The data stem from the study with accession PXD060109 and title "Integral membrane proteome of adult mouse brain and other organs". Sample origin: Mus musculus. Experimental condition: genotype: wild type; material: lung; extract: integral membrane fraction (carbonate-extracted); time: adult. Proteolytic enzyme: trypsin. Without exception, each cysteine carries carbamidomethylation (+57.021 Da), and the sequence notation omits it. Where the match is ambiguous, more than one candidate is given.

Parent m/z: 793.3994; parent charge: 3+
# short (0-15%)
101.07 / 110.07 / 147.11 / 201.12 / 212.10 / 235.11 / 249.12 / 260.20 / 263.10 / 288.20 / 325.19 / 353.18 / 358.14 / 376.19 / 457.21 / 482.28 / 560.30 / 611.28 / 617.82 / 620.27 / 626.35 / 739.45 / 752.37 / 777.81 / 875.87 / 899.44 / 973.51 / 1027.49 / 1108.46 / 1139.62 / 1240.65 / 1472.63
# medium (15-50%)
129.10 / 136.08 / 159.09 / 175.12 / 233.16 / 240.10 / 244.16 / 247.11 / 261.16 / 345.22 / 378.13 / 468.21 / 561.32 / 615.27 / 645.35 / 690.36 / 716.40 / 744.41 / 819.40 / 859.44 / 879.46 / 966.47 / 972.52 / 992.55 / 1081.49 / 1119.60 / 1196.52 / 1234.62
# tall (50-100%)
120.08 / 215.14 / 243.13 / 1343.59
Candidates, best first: {"FISGSM(+15.99)AGATAQTFIYPMEVLK": "highly likely, 90%"}
Modified residues: oxidation on M6
Monoisotopic mass: 2377.1698 Da
Precursor mass error: +2.8 ppm
Intensity explained: 28%
Source protein: Mitochondrial adenyl nucleotide antiporter SLC25A24 (Slc25a24, Q8BMD8)
Residues: 290-311
Species: Mus musculus
Precursor neutral mass: 2377.176 Da
Labelled peaks: {"120.08": "F immonium", "233.16": "a2", "716.40": "y6", "879.46": "y7", "136.08": "Y immonium", "992.55": "y8", "129.10": "y1-18", "261.16": "b2", "358.14": "internal PME", "457.21": "internal PMEV", "147.11": "y1", "1139.62": "y9", "101.07": "Q immonium", "260.20": "y2", "1240.65": "y10"}
Probable co-eluting peptide: IEFDDFEECLLR, 2+, precursor 793.36. Ions: y1 175.12, b2 243.13, y2 288.20, y4 561.32, y5 690.36, y6 819.40, y7 966.47, y8 1081.49, y9 1196.52, y10 1343.59, y11 1472.63